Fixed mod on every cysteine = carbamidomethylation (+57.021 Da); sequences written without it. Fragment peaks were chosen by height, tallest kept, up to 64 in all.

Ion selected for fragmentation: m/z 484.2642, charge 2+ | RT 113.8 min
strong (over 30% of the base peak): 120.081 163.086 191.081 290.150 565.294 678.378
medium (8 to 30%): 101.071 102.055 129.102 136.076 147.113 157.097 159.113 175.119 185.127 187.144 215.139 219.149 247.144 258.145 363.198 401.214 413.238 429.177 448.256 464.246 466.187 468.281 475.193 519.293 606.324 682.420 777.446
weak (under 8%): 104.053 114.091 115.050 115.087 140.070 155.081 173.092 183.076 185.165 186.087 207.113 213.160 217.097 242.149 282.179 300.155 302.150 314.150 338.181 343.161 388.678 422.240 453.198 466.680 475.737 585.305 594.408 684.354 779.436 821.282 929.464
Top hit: (+43.01)-FVITTTSR (almost certain, 99%)
Modified residues: carbamylation on the N-terminus
Molecular formula: C42H70N12O14
Calculated mass: 966.5134 Da
Precursor mass error: +0.4 ppm
Cleavages seen: 6 of 7
From protein: Structural maintenance of chromosomes flexible hinge domain-containing protein 1 (SMCHD1, A6NHR9)
Location: 72-79
Protein's organism: Homo sapiens
Stretches of unproven order: T6-S7
Peak assignments: 120.08: immonium F, 191.08: b1, 678.38: y6, 565.29: y5, 163.09: a1, 290.15: b2, 777.45: y7, 464.25: y4, 187.14: internal IT-CO, 215.14: internal IT, 175.12: y1, 363.20: y3, 185.17: internal VI-CO, 213.16: internal VI

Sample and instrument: The sample comes from Homo sapiens. The sample: material: cells; strain: 143B.TK- and its rho0 derivative (mixed); method: SILAC labelling, Q Exactive; silac mix: rho0 cells versus parental 143B.TK- cells. For digestion, trypsin was used. Precursors were fragmented using HCD.